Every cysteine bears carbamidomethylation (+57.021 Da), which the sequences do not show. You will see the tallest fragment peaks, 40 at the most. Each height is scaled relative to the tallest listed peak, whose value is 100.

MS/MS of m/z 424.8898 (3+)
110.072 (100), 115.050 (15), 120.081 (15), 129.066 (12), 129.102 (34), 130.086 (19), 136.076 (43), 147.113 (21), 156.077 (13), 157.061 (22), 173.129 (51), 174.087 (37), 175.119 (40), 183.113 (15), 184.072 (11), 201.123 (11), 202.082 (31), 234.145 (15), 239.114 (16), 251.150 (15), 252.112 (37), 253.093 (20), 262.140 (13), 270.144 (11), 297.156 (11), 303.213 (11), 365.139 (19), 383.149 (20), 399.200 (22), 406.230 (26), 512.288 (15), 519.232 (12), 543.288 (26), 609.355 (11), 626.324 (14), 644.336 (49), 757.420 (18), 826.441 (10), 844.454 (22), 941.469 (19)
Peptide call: NSINSLTHTASK
Estimated confidence: 99%
Modified residues: none
Chemical formula: C52H89N17O20
Calculated monoisotopic mass: 1271.6470 Da
Precursor mass error: +0.5 ppm
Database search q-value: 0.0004
Neutral mass: 1271.648 Da
Order taken from the database: N1-S2, I3-N4, T9-A10
Fragment ions: 147.113 y1+, 234.145 y2+, 406.230 y4+, 543.288 y5+, 644.336 y6+, 757.420 y7+, 844.454 y8+, 202.082 b2+, 129.102 y1-H2O+, 130.086 y1-NH3+, 626.324 y6-H2O+, 826.441 y8-H2O+, 941.469 y9-NH3+, 184.072 b2-H2O+, 297.156 b3-H2O+, 174.087 a2+, 173.129 int(SI-CO), 183.113 int(SI-H2O), 201.123 int(SI), 239.114 int(TH), 110.072 immonium H

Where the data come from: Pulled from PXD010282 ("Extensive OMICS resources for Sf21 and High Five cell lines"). Species in the dataset: Spodoptera frugiperda and Trichoplusia ni. Protease: trypsin. Note that fragments of known charge are reported as if singly charged.